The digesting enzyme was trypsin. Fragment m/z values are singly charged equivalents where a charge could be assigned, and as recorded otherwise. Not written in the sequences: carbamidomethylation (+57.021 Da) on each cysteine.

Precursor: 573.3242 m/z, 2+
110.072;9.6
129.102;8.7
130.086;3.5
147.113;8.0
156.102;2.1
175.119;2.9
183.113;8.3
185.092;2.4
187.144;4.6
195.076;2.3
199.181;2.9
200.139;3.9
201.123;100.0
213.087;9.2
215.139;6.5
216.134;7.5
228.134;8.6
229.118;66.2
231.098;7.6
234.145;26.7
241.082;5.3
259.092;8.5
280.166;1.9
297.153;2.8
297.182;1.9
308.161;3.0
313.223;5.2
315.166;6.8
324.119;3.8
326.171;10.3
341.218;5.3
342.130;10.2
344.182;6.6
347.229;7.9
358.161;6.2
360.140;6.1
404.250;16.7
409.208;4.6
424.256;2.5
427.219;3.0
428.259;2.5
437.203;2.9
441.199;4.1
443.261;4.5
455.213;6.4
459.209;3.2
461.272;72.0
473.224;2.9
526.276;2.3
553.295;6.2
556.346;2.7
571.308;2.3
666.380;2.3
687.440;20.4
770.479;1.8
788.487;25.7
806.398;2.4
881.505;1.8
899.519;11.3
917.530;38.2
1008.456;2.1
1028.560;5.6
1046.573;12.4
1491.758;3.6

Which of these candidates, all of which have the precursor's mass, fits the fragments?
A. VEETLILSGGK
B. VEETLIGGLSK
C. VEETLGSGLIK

B, that is, VEETLIGGLSK. b and y ions matched to peaks: 9 for A, 12 for B and 8 for C.

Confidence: 99%
Peak assignments: y1-H2O at 129.102; y1-NH3 at 130.086; y1 at 147.113; internal TL-CO at 187.144; a2 at 201.123; internal ET-H2O at 213.087; internal TL at 215.139; y2-H2O at 216.134; internal IGG at 228.134; b2 at 229.118; internal ET at 231.098; y2 at 234.145; internal EE-H2O at 241.082; internal EE at 259.092; internal GGLS at 315.166; internal ETL-H2O at 326.171; internal LIGG at 341.218; internal EET-H2O at 342.130; internal ETL at 344.182; y3 at 347.229; b3 at 358.161; internal EET at 360.140; y4 at 404.250; b4-H2O at 441.199; y5-H2O at 443.261; b4 at 459.209; y5 at 461.272; internal EETL at 473.224; y6-H2O at 556.346; y7 at 687.440; y8-H2O at 770.479; y8 at 788.487; y9-H2O at 899.519; y9 at 917.530; y10-H2O at 1028.560; y10 at 1046.573